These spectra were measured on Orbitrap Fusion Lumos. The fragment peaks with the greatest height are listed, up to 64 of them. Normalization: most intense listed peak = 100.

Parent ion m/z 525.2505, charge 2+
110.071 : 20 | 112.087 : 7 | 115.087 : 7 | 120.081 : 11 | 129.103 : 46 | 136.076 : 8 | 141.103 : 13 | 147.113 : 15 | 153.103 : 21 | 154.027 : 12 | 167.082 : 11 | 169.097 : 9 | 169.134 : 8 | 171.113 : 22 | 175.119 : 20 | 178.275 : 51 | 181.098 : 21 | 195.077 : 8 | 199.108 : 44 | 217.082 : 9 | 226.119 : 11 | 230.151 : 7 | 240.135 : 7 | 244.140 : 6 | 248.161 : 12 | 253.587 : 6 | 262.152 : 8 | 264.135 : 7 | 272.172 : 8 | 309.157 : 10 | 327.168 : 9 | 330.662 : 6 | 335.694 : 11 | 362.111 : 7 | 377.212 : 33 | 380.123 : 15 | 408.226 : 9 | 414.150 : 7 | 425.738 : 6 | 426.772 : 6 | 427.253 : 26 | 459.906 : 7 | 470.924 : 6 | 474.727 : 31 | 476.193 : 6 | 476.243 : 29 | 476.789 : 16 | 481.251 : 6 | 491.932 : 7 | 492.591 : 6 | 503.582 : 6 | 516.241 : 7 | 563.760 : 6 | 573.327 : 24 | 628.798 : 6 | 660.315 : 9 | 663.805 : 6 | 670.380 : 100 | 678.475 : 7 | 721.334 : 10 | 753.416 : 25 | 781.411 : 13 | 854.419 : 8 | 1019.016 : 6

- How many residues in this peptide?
  9 residues long.

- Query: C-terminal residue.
  Lysine, i.e. K.

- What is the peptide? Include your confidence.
  TPT[Phospho]PPEVTK (prob. 0.99)

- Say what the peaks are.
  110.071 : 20 ? | 112.087 : 7 ? | 115.087 : 7 ? | 120.081 : 11 ? | 129.103 : 46 y(1)-H2O | 136.076 : 8 ? | 141.103 : 13 ? | 147.113 : 15 y(1) | 153.103 : 21 ? | 154.027 : 12 ? | 167.082 : 11 ? | 169.097 : 9 ? | 169.134 : 8 ? | 171.113 : 22 a(2) | 175.119 : 20 ? | 178.275 : 51 ? | 181.098 : 21 b(2)-H2O | 195.077 : 8 ? | 199.108 : 44 b(2) | 217.082 : 9 ? | 226.119 : 11 ? | 230.151 : 7 y(2)-H2O | 240.135 : 7 ? | 244.140 : 6 ? | 248.161 : 12 y(2) | 253.587 : 6 ? | 262.152 : 8 ? | 264.135 : 7 ? | 272.172 : 8 ? | 309.157 : 10 ? | 327.168 : 9 ? | 330.662 : 6 ? | 335.694 : 11 y(6)++ | 362.111 : 7 b(3)-H2O | 377.212 : 33 y(7)-H3PO4++ | 380.123 : 15 b(3) | 408.226 : 9 ? | 414.150 : 7 ? | 425.738 : 6 y(8)-H3PO4++ | 426.772 : 6 ? | 427.253 : 26 ? | 459.906 : 7 ? | 470.924 : 6 ? | 474.727 : 31 y(8)++ | 476.193 : 6 ? | 476.243 : 29 ? | 476.789 : 16 ? | 481.251 : 6 ? | 491.932 : 7 ? | 492.591 : 6 ? | 503.582 : 6 ? | 516.241 : 7 precursor-H2O++ | 563.760 : 6 ? | 573.327 : 24 y(5) | 628.798 : 6 ? | 660.315 : 9 ? | 663.805 : 6 ? | 670.380 : 100 y(6) | 678.475 : 7 ? | 721.334 : 10 ? | 753.416 : 25 y(7)-H3PO4 | 781.411 : 13 ? | 854.419 : 8 ? | 1019.016 : 6 ?

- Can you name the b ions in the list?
  b2 and b3.

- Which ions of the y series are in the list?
  y1, y2, y5, y6 and y8.

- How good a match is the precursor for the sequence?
  The error is +2.1 ppm relative to the theoretical m/z of 525.2494.